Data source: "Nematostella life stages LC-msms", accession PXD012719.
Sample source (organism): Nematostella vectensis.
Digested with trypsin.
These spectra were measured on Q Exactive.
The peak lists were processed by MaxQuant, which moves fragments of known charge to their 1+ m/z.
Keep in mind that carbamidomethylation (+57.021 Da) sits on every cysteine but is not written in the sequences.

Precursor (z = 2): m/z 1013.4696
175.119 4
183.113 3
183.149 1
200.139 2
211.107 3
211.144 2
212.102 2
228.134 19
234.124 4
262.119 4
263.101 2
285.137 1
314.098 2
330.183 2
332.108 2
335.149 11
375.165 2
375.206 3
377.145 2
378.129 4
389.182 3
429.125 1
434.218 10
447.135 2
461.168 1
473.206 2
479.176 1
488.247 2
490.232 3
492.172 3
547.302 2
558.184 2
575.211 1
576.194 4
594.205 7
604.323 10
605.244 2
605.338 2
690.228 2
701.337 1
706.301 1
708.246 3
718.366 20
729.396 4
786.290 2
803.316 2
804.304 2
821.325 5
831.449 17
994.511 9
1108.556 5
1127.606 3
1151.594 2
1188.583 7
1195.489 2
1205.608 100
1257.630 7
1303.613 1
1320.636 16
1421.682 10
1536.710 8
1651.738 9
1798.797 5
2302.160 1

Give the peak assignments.
175.119 (y1 +R) | 335.149 (y2 +C) | 434.218 (y3 +V) | 547.302 (y4 +L) | 604.323 (y5 +G) | 718.366 (y6 +N) | 831.449 (y7 +L) | 994.511 (y8 +Y) | 1108.556 (y9 +N) | 1205.608 (y10 +P) | 1320.636 (y11 +D) | 1421.682 (y12 +T) | 1536.710 (y13 +D) | 1651.738 (y14 +D) | 1798.797 (y15 +F) | 228.134 (b2 +IN) | 375.206 (b3 +F) | 490.232 (b4 +D) | 706.301 (b6 +DT) | 821.325 (b7 +D) | 1195.489 (b10 +PNY) | 701.337 (y6-NH3) | 1188.583 (y10-NH3) | 1303.613 (y11-NH3) | 211.107 (b2-NH3) | 473.206 (b4-NH3) | 803.316 (b7-H2O) | 804.304 (b7-NH3) | 200.139 (a2) | 212.102 (PN internal) | 234.124 (NF-CO internal) | 262.119 (NF internal) | 263.101 (FD internal) | 314.098 (DDT-H2O internal) | 332.108 (DDT internal) | 375.165 (PNY internal) | 377.145 (NFD internal) | 378.129 (FDD internal) | 447.135 (DDTD internal) | 479.176 (FDDT internal) | 488.247 (PNYL internal) | 492.172 (NFDD internal)

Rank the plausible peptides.
  INFDDTDPNYLNGLVCR (confidence 0.99)

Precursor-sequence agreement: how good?
Calc. m/z 1013.4704, error -0.8 ppm.